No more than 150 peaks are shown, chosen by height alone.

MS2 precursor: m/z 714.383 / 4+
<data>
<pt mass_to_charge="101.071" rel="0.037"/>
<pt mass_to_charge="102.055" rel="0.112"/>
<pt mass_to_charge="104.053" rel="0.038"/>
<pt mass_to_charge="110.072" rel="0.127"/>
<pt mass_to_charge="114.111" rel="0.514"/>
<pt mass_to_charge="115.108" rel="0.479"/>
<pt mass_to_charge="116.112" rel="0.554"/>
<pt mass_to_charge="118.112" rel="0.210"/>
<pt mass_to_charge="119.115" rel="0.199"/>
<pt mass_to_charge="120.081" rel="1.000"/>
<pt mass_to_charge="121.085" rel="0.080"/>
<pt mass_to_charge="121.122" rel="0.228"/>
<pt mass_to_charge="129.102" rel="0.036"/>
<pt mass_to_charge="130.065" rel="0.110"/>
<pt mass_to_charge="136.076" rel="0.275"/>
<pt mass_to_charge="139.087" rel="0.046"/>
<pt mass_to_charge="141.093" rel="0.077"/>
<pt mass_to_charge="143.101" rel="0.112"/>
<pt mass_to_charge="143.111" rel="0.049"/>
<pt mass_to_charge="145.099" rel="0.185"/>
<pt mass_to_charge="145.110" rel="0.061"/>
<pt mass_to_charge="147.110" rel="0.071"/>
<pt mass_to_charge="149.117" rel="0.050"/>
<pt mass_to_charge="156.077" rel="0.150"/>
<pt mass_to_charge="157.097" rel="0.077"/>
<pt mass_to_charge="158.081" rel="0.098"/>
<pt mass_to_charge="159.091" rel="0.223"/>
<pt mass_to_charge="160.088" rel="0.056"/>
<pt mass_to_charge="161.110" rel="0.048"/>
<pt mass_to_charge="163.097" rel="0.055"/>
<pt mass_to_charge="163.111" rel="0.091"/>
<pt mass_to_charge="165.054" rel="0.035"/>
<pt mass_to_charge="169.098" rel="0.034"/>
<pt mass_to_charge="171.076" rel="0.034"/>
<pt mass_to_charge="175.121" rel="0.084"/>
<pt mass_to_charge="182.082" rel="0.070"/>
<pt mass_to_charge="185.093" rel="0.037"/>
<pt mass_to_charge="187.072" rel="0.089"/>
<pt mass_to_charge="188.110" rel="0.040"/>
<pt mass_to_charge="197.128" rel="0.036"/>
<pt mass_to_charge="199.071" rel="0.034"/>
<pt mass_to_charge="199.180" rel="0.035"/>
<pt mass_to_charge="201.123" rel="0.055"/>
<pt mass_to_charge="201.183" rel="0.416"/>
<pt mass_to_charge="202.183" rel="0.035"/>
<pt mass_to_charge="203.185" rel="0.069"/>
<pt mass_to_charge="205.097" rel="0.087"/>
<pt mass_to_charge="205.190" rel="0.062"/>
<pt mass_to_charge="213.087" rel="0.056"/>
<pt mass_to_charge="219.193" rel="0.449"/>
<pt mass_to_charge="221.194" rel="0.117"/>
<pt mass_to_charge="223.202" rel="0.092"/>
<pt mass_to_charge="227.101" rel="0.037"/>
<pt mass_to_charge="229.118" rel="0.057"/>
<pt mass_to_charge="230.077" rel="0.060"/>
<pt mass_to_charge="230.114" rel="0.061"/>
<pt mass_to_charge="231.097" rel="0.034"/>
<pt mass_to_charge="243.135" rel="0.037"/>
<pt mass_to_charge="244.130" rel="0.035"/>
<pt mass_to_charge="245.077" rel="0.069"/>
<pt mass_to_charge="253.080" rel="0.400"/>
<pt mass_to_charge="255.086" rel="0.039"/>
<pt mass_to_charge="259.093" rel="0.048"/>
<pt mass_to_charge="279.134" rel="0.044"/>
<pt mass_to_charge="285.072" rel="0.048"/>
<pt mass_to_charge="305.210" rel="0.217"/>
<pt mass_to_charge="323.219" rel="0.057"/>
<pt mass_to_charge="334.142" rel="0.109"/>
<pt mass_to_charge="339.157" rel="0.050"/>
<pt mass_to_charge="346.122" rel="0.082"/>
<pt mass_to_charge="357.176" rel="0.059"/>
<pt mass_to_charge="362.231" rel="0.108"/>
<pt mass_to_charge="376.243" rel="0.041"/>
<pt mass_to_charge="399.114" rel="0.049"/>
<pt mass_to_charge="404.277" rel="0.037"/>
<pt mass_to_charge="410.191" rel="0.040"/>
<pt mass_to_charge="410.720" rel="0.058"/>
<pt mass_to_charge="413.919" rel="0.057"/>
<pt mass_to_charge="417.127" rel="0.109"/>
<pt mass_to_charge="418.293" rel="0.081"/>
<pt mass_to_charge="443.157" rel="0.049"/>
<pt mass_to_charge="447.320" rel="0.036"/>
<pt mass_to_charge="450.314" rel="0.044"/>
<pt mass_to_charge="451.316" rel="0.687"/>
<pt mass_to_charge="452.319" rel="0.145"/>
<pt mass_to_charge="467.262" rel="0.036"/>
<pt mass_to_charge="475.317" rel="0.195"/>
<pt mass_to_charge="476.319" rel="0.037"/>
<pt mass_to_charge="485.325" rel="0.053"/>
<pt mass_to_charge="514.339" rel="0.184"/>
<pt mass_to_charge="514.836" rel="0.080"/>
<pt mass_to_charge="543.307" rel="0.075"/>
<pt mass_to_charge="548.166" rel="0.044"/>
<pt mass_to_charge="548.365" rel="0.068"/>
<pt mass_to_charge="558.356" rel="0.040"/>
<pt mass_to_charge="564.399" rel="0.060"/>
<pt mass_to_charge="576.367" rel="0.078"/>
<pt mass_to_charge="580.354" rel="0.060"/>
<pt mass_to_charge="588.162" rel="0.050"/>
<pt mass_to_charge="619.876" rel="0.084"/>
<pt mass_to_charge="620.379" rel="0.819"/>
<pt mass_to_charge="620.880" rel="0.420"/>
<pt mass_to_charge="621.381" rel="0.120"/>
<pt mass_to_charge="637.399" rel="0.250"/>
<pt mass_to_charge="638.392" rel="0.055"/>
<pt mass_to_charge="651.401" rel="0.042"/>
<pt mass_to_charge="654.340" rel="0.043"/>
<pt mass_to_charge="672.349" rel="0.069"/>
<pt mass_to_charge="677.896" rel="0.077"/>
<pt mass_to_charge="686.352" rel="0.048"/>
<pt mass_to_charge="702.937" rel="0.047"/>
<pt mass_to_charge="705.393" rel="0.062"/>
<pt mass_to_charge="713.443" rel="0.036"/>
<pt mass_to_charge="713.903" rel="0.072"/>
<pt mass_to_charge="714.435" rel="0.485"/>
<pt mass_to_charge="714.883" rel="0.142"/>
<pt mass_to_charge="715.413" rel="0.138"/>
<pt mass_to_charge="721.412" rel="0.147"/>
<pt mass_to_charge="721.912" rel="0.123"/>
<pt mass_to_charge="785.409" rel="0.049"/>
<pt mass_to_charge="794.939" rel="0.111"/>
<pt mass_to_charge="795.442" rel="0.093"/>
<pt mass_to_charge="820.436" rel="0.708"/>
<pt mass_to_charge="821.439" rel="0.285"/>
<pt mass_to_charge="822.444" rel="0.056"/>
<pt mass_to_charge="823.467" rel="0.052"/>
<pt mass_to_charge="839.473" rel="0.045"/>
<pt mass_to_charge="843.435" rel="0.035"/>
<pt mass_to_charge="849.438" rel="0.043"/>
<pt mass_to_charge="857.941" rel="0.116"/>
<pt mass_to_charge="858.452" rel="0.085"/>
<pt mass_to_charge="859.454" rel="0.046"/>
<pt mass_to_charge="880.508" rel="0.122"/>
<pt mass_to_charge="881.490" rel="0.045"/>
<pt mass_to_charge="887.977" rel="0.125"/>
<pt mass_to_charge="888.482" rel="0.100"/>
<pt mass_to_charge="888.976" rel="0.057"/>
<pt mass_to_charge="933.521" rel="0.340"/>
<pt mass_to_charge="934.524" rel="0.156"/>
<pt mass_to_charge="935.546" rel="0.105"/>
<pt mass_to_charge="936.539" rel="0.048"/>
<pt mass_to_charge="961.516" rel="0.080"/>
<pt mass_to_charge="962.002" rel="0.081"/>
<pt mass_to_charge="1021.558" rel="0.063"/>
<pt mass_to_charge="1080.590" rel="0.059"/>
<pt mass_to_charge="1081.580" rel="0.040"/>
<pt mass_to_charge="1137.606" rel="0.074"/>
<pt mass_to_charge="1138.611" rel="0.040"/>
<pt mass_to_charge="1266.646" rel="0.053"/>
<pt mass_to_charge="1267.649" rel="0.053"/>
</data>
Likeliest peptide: [+304.2054]-GITEDIFGEFSDPDSGK[+304.2054]K[+304.2054]
Chance of being right: 0.99
Modifications: an iTRAQ 8-plex tag on the N-terminus, an iTRAQ 8-plex tag on K17 and an iTRAQ 8-plex tag on K18
Molecular formula: C106[13C]21H200N29[15N]3O41
Cleavages seen: 13 of 17
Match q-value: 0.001
Source protein: Aldose 1-epimerase (C7M84_011489, A0A3R7MME0)
Protein positions: 2-19
Precursor neutral mass: 2853.503 Da
Identified fragments: 451.32: y_1, 514.34: y_4²⁺, 620.38: y_6²⁺, 413.92: y_6³⁺, 677.90: y_7²⁺, 721.41: y_8²⁺, 794.94: y_9²⁺, 887.98: y_11²⁺, 961.52: y_12²⁺, 362.23: b_1, 475.32: b_2, 576.37: b_3, 820.44: b_5, 933.52: b_6, 1080.59: b_7, 1137.61: b_8, 1266.65: b_9, 558.36: b_3-H2O, 447.32: a_2, 548.37: a_3, 334.14: internal FGE, 346.12: internal TED, 102.06: immonium E, 305.21: cleaved tag, 114.11: tag reporter, 115.11: tag reporter, 116.11: tag reporter, 118.11: tag reporter, 119.12: tag reporter, 121.12: tag reporter, 452.32: y_1 M+1, 476.32: b_2 M+1, 514.84: y_4²⁺ M+1, 620.88: y_6²⁺ M+1, 621.38: y_6²⁺ M+2, 721.91: y_8²⁺ M+1, 795.44: y_9²⁺ M+1, 821.44: b_5 M+1, 822.44: b_5 M+2, 888.48: y_11²⁺ M+1, 888.98: y_11²⁺ M+2, 934.52: b_6 M+1, 1138.61: b_8 M+1, 1267.65: b_9 M+1

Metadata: Sampled organism(s): Penaeus vannamei. The protease here was trypsin. Recorded on Q Exactive HF.